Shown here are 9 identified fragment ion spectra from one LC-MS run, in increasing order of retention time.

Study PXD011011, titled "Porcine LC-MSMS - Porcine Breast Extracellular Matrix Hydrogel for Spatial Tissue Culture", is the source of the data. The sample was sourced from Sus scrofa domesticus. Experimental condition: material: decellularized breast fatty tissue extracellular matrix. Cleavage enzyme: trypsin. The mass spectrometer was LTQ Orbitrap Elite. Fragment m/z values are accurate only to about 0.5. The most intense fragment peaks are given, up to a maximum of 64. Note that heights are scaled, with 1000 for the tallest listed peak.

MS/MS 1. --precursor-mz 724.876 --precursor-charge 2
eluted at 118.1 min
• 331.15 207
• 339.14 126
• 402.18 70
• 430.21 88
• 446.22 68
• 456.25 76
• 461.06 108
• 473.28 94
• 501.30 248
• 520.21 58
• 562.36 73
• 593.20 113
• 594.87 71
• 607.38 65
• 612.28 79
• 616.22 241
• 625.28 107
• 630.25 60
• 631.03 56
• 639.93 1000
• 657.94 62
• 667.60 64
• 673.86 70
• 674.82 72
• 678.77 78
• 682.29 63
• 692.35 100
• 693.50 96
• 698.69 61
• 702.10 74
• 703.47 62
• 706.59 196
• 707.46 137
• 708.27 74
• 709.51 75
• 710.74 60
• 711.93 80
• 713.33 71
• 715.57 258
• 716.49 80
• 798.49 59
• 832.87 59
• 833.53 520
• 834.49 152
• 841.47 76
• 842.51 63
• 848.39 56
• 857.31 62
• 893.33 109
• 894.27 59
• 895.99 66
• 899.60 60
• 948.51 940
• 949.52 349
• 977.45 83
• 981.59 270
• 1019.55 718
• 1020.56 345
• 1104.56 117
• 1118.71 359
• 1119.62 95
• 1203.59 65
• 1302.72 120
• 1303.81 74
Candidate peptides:
* GIC(+57.02)VADPYEVVVK [near certain, 99%]
Modifications: carbamidomethylation on C3
Bond coverage: 9 of 12
Neutral mass: 1447.737 Da
What each peak is: 833.53 y7, 948.51 y8, 1019.55 y9, 1118.71 y10, 639.93 y11^2+, 331.15 b3, 430.21 b4, 501.30 b5, 616.22 b6, 713.33 b7, 1104.56 b10, 1203.59 b11, 1302.72 b12, 402.18 a4, 473.28 a5, 848.39 a8, 977.45 a9, 834.49 y7 isotope, 949.52 y8 isotope, 1020.56 y9 isotope, 1119.62 y10 isotope, 1303.81 b12 isotope

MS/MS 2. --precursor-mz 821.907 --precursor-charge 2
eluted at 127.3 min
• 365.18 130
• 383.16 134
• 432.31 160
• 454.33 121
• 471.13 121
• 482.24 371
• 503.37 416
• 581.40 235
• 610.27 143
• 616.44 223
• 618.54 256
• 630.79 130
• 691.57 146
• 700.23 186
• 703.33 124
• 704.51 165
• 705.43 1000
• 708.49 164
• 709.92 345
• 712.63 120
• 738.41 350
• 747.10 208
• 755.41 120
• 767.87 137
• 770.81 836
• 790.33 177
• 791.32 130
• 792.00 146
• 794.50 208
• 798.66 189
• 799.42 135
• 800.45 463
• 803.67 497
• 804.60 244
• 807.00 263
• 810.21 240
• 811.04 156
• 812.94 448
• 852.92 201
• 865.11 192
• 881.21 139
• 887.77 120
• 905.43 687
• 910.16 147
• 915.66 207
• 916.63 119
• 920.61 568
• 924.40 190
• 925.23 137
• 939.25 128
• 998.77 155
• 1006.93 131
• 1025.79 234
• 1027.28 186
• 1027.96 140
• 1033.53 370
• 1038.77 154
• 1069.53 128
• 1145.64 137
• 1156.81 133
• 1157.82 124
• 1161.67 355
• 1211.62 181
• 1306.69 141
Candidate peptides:
* (-17.03)-QISAVQQSISDAEQR [near certain, 99%]
Modifications: cyclisation to pyroglutamate on the N-terminus
Bond coverage: 9 of 14
Neutral mass: 1641.799 Da
What each peak is: 432.31 y3, 503.37 y4, 618.54 y5, 705.43 y6, 905.43 y8, 1033.53 y9, 1161.67 y10, 581.40 y10^2+, 709.92 y13^2+, 383.16 b4, 482.24 b5, 610.27 b6, 738.41 b7, 1025.79 b10, 1211.62 b12, 365.18 b4-18, 920.61 b9-18, 454.33 a5, 812.94 precursor-18^2+

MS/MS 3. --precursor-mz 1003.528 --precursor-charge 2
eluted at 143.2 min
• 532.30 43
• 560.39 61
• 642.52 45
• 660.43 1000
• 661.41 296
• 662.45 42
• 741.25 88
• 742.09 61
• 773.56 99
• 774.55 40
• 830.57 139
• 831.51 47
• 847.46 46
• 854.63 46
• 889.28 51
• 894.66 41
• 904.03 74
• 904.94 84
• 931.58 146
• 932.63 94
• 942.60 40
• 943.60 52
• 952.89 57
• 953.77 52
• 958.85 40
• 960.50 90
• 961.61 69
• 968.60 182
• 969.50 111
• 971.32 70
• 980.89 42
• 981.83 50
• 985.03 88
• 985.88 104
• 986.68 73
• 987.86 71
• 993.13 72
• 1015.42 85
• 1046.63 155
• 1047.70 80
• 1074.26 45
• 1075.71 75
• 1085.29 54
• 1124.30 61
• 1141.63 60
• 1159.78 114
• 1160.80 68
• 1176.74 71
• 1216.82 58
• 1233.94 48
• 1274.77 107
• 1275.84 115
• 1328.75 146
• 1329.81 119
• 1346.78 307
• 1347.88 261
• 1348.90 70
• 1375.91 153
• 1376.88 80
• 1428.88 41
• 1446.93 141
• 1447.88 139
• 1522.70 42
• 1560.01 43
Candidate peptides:
* LGEFIATDLDTGLPSTTVR [near certain, 99%]
Modifications: none
Bond coverage: 10 of 18
Neutral mass: 2005.041 Da
What each peak is: 660.43 y6, 773.56 y7, 830.57 y8, 931.58 y9, 1046.63 y10, 1159.78 y11, 1274.77 y12, 1375.91 y13, 1446.93 y14, 1560.01 y15, 560.39 b5, 847.46 b8, 960.50 b9, 1075.71 b10, 1176.74 b11, 1346.78 b13, 642.52 y6-18, 1141.63 y11-18, 1428.88 y14-18, 942.60 b9-18, 943.60 b9-17, 1328.75 b13-18, 661.41 y6 isotope, 774.55 y7 isotope, 831.51 y8 isotope, 932.63 y9 isotope, 961.61 b9 isotope, 1047.70 y10 isotope, 1160.80 y11 isotope, 1329.81 b13-18 isotope, 1347.88 b13 isotope, 1376.88 y13 isotope, 1447.88 y14 isotope

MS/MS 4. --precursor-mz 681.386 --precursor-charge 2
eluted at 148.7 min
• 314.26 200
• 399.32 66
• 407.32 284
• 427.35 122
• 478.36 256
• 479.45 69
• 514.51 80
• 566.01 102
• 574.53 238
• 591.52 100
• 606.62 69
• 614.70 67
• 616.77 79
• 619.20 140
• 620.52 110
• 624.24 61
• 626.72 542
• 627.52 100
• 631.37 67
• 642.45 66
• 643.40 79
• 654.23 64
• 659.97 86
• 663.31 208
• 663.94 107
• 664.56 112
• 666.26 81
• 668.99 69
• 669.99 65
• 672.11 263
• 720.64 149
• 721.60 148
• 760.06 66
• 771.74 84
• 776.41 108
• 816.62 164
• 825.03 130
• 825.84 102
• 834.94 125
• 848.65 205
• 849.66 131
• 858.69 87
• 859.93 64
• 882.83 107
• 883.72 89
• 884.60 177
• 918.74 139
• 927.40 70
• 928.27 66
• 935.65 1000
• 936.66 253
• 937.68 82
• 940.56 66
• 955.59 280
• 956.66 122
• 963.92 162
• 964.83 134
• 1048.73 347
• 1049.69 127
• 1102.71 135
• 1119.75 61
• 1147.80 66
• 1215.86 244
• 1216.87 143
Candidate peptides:
* VDVLSQELAFLK [near certain, 99%]
Modifications: none
Bond coverage: 10 of 11
Organism: Sus scrofa
Neutral mass: 1360.757 Da
What each peak is: 407.32 y3, 478.36 y4, 591.52 y5, 720.64 y6, 848.65 y7, 935.65 y8, 1048.73 y9, 1147.80 y10, 314.26 b3, 427.35 b4, 514.51 b5, 642.45 b6, 884.60 b8, 955.59 b9, 1102.71 b10, 1215.86 b11, 399.32 a4, 574.53 y10^2+ or y5-17, 479.45 y4 isotope, 849.66 y7 isotope, 936.66 y8 isotope, 956.66 b9 isotope, 1049.69 y9 isotope, 1216.87 b11 isotope

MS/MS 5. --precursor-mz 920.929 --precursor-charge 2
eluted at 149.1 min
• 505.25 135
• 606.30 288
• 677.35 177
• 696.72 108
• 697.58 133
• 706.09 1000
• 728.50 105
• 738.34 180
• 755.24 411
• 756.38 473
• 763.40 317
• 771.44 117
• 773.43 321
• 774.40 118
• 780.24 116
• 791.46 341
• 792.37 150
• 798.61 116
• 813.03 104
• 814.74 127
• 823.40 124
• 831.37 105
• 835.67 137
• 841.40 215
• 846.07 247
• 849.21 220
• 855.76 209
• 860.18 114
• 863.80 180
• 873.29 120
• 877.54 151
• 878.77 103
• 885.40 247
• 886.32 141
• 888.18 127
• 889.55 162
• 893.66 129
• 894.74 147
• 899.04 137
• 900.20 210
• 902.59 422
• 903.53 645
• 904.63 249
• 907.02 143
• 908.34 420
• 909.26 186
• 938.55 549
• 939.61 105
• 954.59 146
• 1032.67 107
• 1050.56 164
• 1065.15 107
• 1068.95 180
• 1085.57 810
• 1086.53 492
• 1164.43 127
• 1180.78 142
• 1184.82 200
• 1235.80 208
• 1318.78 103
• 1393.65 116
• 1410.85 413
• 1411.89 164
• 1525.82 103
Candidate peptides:
* DTVDPEVFFNATGC(+57.02)LR [near certain, 99%]
Modifications: carbamidomethylation on C14
Bond coverage: 12 of 15
Organism: Sus scrofa
Neutral mass: 1839.843 Da
What each peak is: 505.25 y4, 606.30 y5, 677.35 y6, 791.46 y7, 938.55 y8, 1085.57 y9, 1184.82 y10, 1410.85 y12, 706.09 y12^2+, 1525.82 y13, 763.40 y13^2+, 813.03 y14^2+, 863.80 y15^2+, 756.38 b7, 903.53 b8, 1050.56 b9, 1393.65 b13, 773.43 y7-18, 738.34 b7-18, 885.40 b8-18, 728.50 a7, 792.37 y7 isotope, 886.32 b8-18 isotope, 904.63 b8 isotope, 939.61 y8 isotope, 1086.53 y9 isotope, 1411.89 y12 isotope

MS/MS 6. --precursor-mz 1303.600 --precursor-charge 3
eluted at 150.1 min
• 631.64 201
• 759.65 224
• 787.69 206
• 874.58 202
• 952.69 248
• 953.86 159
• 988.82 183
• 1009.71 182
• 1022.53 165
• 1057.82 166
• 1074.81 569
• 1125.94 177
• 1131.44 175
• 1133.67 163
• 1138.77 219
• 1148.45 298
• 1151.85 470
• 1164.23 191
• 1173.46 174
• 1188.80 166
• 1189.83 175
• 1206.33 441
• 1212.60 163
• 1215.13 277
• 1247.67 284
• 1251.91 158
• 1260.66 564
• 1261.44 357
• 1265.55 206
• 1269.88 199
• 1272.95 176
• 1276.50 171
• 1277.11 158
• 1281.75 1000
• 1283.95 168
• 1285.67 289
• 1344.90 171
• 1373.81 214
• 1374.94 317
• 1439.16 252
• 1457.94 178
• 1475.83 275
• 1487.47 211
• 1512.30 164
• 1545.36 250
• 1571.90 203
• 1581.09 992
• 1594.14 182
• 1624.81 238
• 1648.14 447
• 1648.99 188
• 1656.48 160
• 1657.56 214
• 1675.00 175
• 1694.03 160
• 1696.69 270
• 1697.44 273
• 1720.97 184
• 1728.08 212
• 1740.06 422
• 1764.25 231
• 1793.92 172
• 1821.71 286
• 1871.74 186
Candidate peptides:
* APVYSGSSPVSGYFVDFKEEDSGEWNTVNEVATANR [very likely, 90%]
Modifications: none
Bond coverage: 12 of 35
Neutral mass: 3907.778 Da
What each peak is: 631.64 y6, 874.58 y8, 1074.81 y10, 1188.80 y11, 1374.94 y12, 1648.14 y15, 1206.33 y21^2+, 1581.09 y28^2+, 1696.69 y31^2+, 1740.06 y32^2+, 1821.71 y33^2+, 1009.71 b19^2+, 1057.82 y10-17, 1648.99 y15 isotope

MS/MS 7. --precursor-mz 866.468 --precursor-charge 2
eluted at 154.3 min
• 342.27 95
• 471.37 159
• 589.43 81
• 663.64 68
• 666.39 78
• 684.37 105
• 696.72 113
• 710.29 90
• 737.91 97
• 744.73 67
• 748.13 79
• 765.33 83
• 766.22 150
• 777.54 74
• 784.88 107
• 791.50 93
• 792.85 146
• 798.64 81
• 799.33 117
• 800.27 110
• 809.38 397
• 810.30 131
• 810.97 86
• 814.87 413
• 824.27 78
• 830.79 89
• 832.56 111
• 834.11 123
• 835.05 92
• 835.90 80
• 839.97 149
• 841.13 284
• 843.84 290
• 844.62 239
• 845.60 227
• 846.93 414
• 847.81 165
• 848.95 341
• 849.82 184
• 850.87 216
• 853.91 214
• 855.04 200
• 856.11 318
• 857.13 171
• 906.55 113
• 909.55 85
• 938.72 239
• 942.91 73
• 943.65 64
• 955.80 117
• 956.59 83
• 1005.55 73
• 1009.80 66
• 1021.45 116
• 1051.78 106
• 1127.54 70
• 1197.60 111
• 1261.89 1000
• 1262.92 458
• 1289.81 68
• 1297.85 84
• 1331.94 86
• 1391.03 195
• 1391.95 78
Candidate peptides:
* NNLEPILEGYISTLR [very likely, 90%]
Modifications: none
Bond coverage: 6 of 14
Neutral mass: 1730.921 Da
What each peak is: 589.43 y5, 809.38 y7, 938.72 y8, 1051.78 y9, 1261.89 y11, 1391.03 y12, 342.27 b3, 471.37 b4, 791.50 y7-18, 663.64 b6-18, 777.54 b7-17, 906.55 b8-17, 810.30 y7 isotope, 1262.92 y11 isotope, 1391.95 y12 isotope

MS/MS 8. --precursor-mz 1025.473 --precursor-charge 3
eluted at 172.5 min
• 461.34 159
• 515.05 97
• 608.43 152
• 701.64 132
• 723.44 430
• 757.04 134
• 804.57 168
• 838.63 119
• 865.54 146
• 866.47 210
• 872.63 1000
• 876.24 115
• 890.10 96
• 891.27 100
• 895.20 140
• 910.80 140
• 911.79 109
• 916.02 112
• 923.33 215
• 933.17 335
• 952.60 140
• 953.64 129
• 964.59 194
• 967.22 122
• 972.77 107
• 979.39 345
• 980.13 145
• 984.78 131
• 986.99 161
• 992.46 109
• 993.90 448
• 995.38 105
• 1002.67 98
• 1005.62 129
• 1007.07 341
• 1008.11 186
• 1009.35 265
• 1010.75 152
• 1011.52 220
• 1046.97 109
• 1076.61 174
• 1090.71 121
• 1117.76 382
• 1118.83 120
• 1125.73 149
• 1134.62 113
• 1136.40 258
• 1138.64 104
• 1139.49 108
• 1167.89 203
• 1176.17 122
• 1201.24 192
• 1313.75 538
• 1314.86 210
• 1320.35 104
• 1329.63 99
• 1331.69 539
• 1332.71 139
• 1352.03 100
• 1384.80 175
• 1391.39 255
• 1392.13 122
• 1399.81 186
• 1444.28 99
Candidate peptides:
* AGQYDGLVELATIC(+57.02)ALC(+57.02)NDSSLDFNEAK [very likely, 90%]
Modifications: carbamidomethylation on C14 and carbamidomethylation on C17
Bond coverage: 11 of 27
Neutral mass: 3073.397 Da
What each peak is: 461.34 y4, 608.43 y5, 723.44 y6, 1010.75 y9, 1125.73 y10, 1399.81 y12, 757.04 y13^2+, 872.63 y15^2+, 979.39 y17^2+, 1136.40 y20^2+, 804.57 b8, 1117.76 b11, 1331.69 b13, 838.63 b16^2+, 1076.61 b20^2+, 1313.75 b13-18, 1118.83 b11 isotope, 1314.86 b13-18 isotope, 1332.71 b13 isotope

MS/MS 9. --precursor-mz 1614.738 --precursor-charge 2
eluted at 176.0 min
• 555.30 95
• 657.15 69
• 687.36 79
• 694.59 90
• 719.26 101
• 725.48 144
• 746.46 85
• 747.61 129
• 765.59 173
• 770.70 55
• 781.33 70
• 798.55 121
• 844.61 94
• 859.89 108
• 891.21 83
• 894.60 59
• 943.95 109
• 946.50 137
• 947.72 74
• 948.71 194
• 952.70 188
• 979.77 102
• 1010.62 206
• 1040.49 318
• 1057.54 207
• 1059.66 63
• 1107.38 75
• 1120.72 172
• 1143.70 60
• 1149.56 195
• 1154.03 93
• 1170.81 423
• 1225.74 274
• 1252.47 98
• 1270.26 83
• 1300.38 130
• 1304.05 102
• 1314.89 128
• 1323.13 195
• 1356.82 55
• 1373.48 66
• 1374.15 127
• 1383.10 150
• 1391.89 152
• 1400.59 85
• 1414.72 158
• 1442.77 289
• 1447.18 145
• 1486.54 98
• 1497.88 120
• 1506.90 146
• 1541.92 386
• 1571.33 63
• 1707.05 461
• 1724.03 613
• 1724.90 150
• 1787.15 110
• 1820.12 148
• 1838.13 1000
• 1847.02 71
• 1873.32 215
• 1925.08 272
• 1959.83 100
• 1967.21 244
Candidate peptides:
* ADFINDAEASDLENPEDIVINC(+57.02)EVFNFK [very likely, 90%]
Modifications: carbamidomethylation on C22
Bond coverage: 11 of 27
Neutral mass: 3227.461 Da
What each peak is: 555.30 y4, 1057.54 y8, 1170.81 y9, 1497.88 y12, 1724.03 y14, 1838.13 y15, 1967.21 y16, 747.61 b7, 1149.56 b11, 1391.89 b13, 1847.02 b17, 1959.83 b18, 765.59 y6-18, 1707.05 y14-17, 1820.12 y15-18, 1383.10 y11 or y24-18^2+, 1724.90 y14 isotope